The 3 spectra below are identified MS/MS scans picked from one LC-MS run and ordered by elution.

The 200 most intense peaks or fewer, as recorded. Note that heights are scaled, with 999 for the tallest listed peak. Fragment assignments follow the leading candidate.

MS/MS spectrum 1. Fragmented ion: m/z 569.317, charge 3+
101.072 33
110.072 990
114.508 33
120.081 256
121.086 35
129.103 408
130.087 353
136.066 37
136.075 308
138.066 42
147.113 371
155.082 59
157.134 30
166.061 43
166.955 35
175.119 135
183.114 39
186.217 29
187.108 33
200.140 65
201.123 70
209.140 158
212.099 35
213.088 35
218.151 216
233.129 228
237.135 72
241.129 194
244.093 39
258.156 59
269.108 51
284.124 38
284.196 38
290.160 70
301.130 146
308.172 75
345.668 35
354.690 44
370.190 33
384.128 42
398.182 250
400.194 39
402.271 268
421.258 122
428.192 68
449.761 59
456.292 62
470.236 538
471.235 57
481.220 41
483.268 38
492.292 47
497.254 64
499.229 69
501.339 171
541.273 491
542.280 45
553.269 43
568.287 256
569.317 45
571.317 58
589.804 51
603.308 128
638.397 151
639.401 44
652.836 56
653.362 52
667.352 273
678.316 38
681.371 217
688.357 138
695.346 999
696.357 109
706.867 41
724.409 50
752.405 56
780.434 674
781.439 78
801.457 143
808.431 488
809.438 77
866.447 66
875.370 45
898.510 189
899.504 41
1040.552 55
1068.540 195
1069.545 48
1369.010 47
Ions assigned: 147.11 [y1] | 218.15 [y2] | 402.27 [y4] | 501.34 [y5] | 638.40 [y6] | 801.46 [y7] | 898.51 [y8] | 449.76 [y8++] | 258.16 [b2] | 470.24 [b4] | 541.27 [b5] | 695.35 [b7] | 808.43 [b8] | 1068.54 [b10] | 603.31 [b11++] | 652.84 [b12++] | 688.36 [b13++] | 129.10 [y1-H2O] | 130.09 [y1-NH3] | 200.14 [y2-H2O] | 201.12 [y2-NH3] | 241.13 [b2-NH3] | 678.32 [b7-NH3] | 667.35 [a7] | 780.43 [a8] | 1040.55 [a10] | 569.32 [precursor+++] | 155.08 [internal PG] | 209.14 [internal HV-CO] | 213.09 [internal PD] | 237.14 [internal HV] | 284.12 [internal PDA] | 284.20 [internal VAL] | 301.13 [internal YH] | 308.17 [internal HVA] | 398.18 [internal PYH] | 400.19 [internal YHV] | 421.26 [internal HVAL] | 471.24 [internal YHVA] | 568.29 [internal PYHVA] | 681.37 [internal PYHVAL] | 110.07 [imm(H)] | 136.08 [imm(Y)] | 542.28 [b5 isotope] | 639.40 [y6 isotope] | 781.44 [a8 isotope] | 809.44 [b8 isotope] | 1069.55 [b10 isotope]
Putative IDs: {"TRPDAPGLPYHVALAK": "99%"}

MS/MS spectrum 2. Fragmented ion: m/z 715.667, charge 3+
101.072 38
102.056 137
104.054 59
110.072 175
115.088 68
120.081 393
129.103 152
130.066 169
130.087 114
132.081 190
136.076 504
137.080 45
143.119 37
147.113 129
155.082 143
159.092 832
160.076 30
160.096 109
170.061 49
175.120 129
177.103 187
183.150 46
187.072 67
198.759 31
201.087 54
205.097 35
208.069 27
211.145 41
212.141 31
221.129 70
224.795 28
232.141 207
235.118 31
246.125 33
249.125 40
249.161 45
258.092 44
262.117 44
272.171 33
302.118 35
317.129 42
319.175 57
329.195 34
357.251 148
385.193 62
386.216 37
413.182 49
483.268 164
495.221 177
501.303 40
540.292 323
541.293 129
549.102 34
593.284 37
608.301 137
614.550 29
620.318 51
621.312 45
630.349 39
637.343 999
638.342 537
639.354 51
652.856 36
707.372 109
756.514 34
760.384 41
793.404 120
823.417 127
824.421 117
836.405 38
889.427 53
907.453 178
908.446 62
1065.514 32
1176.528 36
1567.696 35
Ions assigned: 175.12 [y1] | 272.17 [y2] | 329.20 [y3] | 386.22 [y4] | 483.27 [y5] | 540.29 [y6] | 637.34 [y7] | 319.18 [y7++] | 823.42 [y8] | 593.28 [b5] | 620.32 [y7-NH3] | 249.16 [a2] | 155.08 [internal PG] | 187.07 [internal GE] | 201.09 [internal EA] | 317.13 [internal QGM] | 101.07 [imm(Q)] | 102.06 [imm(E)] | 104.05 [imm(M)] | 136.08 [imm(Y)] | 159.09 [imm(W)] | 137.08 [imm(Y) isotope] | 160.10 [imm(W) isotope] | 541.29 [y6 isotope] | 638.34 [y7 isotope] | 824.42 [y8 isotope]
Putative IDs: {"YLQGMLEAGEGGDWPGPGGPR via the M+1 peak": "90%"}

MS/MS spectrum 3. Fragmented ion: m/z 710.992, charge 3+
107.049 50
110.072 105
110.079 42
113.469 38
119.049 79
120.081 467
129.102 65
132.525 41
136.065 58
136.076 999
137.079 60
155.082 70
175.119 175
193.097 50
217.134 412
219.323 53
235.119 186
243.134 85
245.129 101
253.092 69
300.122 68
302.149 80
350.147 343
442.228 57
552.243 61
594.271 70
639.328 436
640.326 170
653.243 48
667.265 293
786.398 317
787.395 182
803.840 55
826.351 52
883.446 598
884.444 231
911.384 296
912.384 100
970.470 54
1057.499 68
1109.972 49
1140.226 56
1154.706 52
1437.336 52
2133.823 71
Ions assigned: 175.12 [y1] | 639.33 [y5] | 786.40 [y6] | 883.45 [y7] | 442.23 [y7++] | 970.47 [y8] | 1057.50 [y9] | 552.24 [b5] | 667.27 [b6] | 911.38 [b8] | 300.12 [b3-H2O] | 155.08 [internal GP] | 217.13 [internal PF-CO] | 235.12 [internal PH] | 245.13 [internal PF] | 253.09 [internal HD] | 302.15 [internal PFG] | 350.15 [internal PHD] | 594.27 [internal PHDPF] | 110.07 [imm(H)] | 120.08 [imm(F)] | 136.08 [imm(Y)] | 137.08 [imm(Y) isotope] | 640.33 [y5 isotope] | 787.40 [y6 isotope] | 884.44 [y7 isotope] | 912.38 [b8 isotope]
Putative IDs: {"[Acetyl]-SSTPHDPFYSSPFGPFYR": "99%"}

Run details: Organism: Homo sapiens. The sample: strain: primary human umbilical vein endothelial cells (HUVEC); material: cells; extract: nuclear protein fraction; treatment: untreated control; method: Q Exactive, data-dependent label-free. Digestion: trypsin. Which fragmentation method? HCD.